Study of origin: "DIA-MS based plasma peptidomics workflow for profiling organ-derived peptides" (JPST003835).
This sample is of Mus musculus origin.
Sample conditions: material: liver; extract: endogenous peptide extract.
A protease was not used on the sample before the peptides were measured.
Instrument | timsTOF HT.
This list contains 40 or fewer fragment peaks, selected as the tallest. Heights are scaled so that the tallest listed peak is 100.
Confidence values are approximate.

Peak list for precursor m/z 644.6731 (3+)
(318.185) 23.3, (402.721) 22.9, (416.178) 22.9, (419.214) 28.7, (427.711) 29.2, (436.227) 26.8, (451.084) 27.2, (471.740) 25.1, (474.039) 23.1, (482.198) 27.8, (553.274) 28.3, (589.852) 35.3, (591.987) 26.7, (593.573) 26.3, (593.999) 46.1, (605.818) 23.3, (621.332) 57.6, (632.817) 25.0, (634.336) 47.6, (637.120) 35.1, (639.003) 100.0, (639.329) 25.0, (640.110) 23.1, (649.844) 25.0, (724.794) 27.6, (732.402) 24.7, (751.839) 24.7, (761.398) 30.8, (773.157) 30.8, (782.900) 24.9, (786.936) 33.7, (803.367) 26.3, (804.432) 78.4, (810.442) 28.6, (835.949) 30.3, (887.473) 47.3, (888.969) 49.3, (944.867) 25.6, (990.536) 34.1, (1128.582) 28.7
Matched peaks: y5 = 634.336, y7 +VA = 804.432, y7^2 = 402.721, y9 +SV = 990.536, y14^2 = 786.936, y16^2 +SN = 887.473, y16^3 = 591.987, b8^2 = 436.227, b9^2 +A = 471.740, b11 +SV = 1128.582, b13^2 +VA = 649.844, b15^2 +HE = 782.900, b17^2 +LV = 888.969, b8-NH3^2 = 427.711, b12-NH3^2 = 605.818, p-NH3^3 = 639.003
Peptide call: ASSNQQRVASVVAHELVH (good)
Mods: none
Calculated mass: 1930.9973 Da
Intensity explained: 47%
Source protein: Glutamyl aminopeptidase (Enpep, P16406)
Measured neutral mass: 1930.997 Da
Residues the ladder does not order: A1-S2, S3-N4, Q5-V8, S10-V11, V12-A13, H14-E15, L16-V17